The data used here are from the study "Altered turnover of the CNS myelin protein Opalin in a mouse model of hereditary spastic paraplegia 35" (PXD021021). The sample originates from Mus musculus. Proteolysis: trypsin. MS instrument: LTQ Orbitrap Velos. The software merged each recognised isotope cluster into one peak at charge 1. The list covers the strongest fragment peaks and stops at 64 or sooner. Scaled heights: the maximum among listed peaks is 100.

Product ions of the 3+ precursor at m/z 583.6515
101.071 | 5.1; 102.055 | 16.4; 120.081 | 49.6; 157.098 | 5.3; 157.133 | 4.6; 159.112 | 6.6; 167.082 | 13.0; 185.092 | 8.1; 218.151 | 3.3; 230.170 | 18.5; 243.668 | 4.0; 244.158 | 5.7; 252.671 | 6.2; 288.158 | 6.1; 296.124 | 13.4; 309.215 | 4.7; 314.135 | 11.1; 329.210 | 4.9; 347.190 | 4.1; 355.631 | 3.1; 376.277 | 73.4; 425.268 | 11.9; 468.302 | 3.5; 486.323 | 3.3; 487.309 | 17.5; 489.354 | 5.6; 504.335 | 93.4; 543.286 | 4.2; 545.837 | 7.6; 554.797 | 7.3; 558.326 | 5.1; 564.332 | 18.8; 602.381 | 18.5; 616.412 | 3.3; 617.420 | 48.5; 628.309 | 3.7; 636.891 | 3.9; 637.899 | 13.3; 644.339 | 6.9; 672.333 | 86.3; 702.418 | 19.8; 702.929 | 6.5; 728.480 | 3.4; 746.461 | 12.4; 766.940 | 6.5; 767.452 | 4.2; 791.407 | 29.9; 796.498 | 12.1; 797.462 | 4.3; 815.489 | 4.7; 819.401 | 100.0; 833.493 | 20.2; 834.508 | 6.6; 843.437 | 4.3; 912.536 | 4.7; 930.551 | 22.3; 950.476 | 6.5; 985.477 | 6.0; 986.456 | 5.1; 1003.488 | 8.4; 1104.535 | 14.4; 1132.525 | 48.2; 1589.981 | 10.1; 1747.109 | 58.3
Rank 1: DRGLTEFPSELQK[TMT6plex], firm, 99%
Chemical formula: C74[13C]4H126N19[15N]O25
Monoisotopic mass: 1747.9308 Da
Precursor error: +1.1 ppm
Intensity explained: 73%
Bonds covered: 8 of 12
From protein: Leucine-rich repeat-containing protein 57 (Lrrc57, Q9D1G5)
Residues: 23-35
Species: Mus musculus
Neutral mass: 1747.933 Da
Labelled peaks: 101.071 is immonium Q | 102.055 is immonium E | 120.081 is immonium F | 157.098 is int. PS-CO | 167.082 is int. PS-H2O | 185.092 is int. PS | 230.170 is intact tag | 244.158 is y2-NH3++ | 252.671 is y2++ | 296.124 is int. PSE-H2O | 309.215 is y3++ | 314.135 is int. PSE | 376.277 is y1 | 486.323 is y2-H2O | 487.309 is y2-NH3 | 504.335 is y2 | 543.286 is b5 | 617.420 is y3 | 644.339 is a6 | 672.333 is b6 | 746.461 is y4 | 791.407 is a7 | 815.489 is y5-H2O | 819.401 is b7 | 833.493 is y5 | 912.536 is y6-H2O | 930.551 is y6 | 985.477 is b9-H2O | 986.456 is b9-NH3 | 1003.488 is b9 | 1104.535 is a10 | 1132.525 is b10